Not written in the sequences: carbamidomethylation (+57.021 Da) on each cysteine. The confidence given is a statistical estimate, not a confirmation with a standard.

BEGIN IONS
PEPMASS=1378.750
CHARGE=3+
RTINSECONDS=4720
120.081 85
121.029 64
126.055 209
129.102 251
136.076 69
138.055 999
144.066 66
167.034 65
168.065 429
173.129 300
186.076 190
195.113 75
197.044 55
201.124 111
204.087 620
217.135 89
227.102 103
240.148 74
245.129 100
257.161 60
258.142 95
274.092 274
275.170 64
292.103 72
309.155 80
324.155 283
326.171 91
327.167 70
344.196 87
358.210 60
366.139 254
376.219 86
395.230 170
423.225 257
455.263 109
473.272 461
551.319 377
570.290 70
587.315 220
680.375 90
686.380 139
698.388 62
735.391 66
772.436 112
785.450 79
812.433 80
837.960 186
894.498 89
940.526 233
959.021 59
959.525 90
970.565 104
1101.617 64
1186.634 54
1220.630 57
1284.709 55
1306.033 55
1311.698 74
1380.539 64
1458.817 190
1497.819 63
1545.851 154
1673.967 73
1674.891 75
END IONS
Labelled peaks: 120.081 [imm. F]; 129.102 [y1-H2O]; 173.129 [a2]; 201.124 [b2]; 257.161 [y2-H2O]; 258.142 [y2-NH3]; 275.170 [y2]; 309.155 [PTQ-H2O internal]; 324.155 [PPE internal]; 326.171 [PEV internal]; 327.167 [PTQ internal]; 344.196 [PFV internal]; 358.210 [y3-H2O]; 376.219 [y3]; 395.230 [b4]; 423.225 [PPEV internal]; 455.263 [y4-H2O]; 473.272 [y4]; 551.319 [PPEVK internal]; 570.290 [y5-NH3]; 587.315 [y5]; 686.380 [y6]; 698.388 [PPEVKF internal]; 735.391 [PFVFLM internal]; 785.450 [y7]; 970.565 [y9]; 1101.617 [y10]; 1186.634 [y21-H2O²⁺]; 1458.817 [y13]; 1545.851 [y14]; 1673.967 [y15]; 1674.891 [b29²⁺]
Candidates:
- SIPPEVKFNKPFVFLMIEQNTKSPLFMGKVVNPTQK with an M+1 precursor, fairly high
Elemental formula: C193H306N46O50S2; Calculated mass: 4132.2257 Da; Bond coverage: 13 of 35; Source protein: Alpha-1-antitrypsin (SERPINA1, P01009); Location: 383-418; Precursor neutral mass: 4133.228 Da (M+1 peak)

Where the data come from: Organism: Homo sapiens. The study maps proteome changes in primary human peripheral blood mononuclear cells upon inflammatory stimulation and subsequent dexamethasone treatment. This dataset holds the secreted proteins (supernatant) of untreated control cells from three donors, each measured twice. Conditions of this sample: material: peripheral blood mononuclear cell culture supernatant; treatment: untreated control; extract: secreted proteins; method: Q Exactive shotgun proteomics. Fragmented using HCD.